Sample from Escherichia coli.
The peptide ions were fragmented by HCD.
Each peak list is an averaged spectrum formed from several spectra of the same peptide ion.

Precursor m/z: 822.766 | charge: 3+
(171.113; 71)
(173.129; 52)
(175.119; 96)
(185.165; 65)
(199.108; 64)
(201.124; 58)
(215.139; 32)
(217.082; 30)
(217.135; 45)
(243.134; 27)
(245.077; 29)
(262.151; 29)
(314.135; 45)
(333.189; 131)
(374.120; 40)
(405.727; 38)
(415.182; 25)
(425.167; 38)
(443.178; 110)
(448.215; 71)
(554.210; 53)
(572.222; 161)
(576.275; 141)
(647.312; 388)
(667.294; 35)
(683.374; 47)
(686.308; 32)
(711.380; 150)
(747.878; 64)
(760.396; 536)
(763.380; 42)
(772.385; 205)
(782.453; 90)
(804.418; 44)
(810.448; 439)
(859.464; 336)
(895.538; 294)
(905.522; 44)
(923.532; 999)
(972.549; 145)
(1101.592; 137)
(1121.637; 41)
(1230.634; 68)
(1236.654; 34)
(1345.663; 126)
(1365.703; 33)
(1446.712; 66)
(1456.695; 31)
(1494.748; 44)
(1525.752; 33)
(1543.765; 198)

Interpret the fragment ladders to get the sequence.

Neutral mass 2465.276 Da (precursor m/z 822.766, 3+).

y ions read from the C-terminal end; the starting point is water plus a proton (19.018):
y1 175.119: +156.101 = R
y2 262.151: +87.032 = S
y3 333.189: +71.038 = A
y4 448.215: +115.026 = D
y5 576.275: +128.060 = Q
y6 647.312: +71.037 = A
y7 760.396: +113.084 = L/I
y8 859.464: +99.068 = V
y9 972.549: +113.085 = L/I
y10 1101.592: +129.043 = E
y11 1230.634: +129.042 = E
y12 1345.663: +115.029 = possibly D
y13 1446.712: +101.049 = T
y14 1543.765: +97.053 = P
Final y -> MH+: 922.52 = a stretch of undetermined residues

The b ladder begins at 1.007 (a proton) and is read from the N-terminus:
b(n) 711.380: +710.373 = a stretch of undetermined residues
b(n) 810.448: +99.068 = V
b(n) 923.532: +113.084 = L/I
b(n) 1121.637: +198.105 = maybe P + T; order not shown
b(n) 1236.654: +115.017 = possibly D
b(n) 1365.703: +129.049 = E
b(n) 1494.748: +129.045 = E

That gives (710.373 Da)VLPT(115.017 Da)EELVLAQDASR; these steps do not settle the rest. Leu and Ile weigh the same, so both are written L.

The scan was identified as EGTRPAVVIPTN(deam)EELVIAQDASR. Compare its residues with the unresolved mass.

Gap 710.373 -> EGTRPAV (710.371)
Gap 115.017 -> N(deam) (115.027)
Peptide mass: 2465.276 Da (calculated).

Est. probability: 99%
Peak assignments: y1 at 175.119 | y2 at 262.151 | y3 at 333.189 | y4 at 448.215 | y5 at 576.275 | y6 at 647.312 | y7 at 760.396 | y8 at 859.464 | y9 at 972.549 | y10 at 1101.592 | y11 at 1230.634 | y12 at 1345.663 | y13 at 1446.712 | y14 at 1543.765 | y14++ at 772.385 | b7 at 711.380 | b8 at 810.448 | b8++ at 405.727 | b9 at 923.532 | b11 at 1121.637 | b12 at 1236.654 | b13 at 1365.703 | b14 at 1494.748 | b14++ at 747.878 | b15++ at 804.418 | y14-H2O at 1525.752 | y14-H2O++ at 763.380 | b9-H2O at 905.522 | a8 at 782.453 | a9 at 895.538 | int(AV) at 171.113 | int(PT) at 199.108 | int(EL-CO) at 215.139 | int(TN(deam)) at 217.082 | int(EL) at 243.134 | int(N(deam)E) at 245.077 | int(PTN(deam)) at 314.135 | int(N(deam)EE) at 374.120 | int(PTN(deam)E) at 443.178 | int(PTN(deam)EE) at 572.222